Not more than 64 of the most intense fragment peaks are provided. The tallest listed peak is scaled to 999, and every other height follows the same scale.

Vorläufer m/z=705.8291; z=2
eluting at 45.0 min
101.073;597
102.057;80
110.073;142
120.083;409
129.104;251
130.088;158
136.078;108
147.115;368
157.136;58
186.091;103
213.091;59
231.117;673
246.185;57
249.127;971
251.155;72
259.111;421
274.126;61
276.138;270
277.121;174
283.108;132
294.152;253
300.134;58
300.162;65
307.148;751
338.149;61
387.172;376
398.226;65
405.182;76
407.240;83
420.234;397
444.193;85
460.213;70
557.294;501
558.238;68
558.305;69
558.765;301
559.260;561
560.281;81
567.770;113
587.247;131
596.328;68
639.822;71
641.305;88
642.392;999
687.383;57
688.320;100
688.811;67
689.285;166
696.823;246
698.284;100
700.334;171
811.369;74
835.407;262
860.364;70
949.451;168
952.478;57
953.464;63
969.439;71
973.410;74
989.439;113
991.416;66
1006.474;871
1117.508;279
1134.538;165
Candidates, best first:
1. EFQGNMFHLC(+57.02)K - 0.99
Modifications: carbamidomethylation on C10
Precursor error: +15.3 ppm
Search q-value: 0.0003
Species: Brochothrix thermosphacta
Measured neutral mass: 1409.644 Da
Order not shown by the fragments: M6-F7
Matched peaks: {"147.12": "y1", "307.15": "y2", "420.23": "y3", "557.29": "y4", "835.41": "y6", "949.45": "y7", "1006.47": "y8", "1134.54": "y9", "567.77": "y9++", "641.31": "y10++", "277.12": "b2", "405.18": "b3", "991.42": "b8", "129.10": "y1-H2O", "130.09": "y1-NH3", "989.44": "y8-NH3", "1117.51": "y9-NH3", "559.26": "y9-NH3++", "259.11": "b2-H2O", "387.17": "b3-H2O", "444.19": "b4-H2O", "558.24": "b5-H2O", "689.29": "b6-H2O", "973.41": "b8-H2O", "102.06": "a1", "249.13": "a2", "696.82": "prec-H2O++", "186.09": "internal-QG", "251.16": "internal-HL", "274.13": "internal-LC(+57.02)", "276.14": "internal-FQ", "300.13": "internal-QGN", "398.23": "internal-FHL", "101.07": "imm. Q", "110.07": "imm. H", "120.08": "imm. F"}

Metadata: Recorded for this sample: material: bacterial cells; medium: meat simulation medium; time: exponential growth phase. Peptides were generated by digestion with trypsin. Instrument used: Q Exactive HF-X. Fragmentation used: HCD.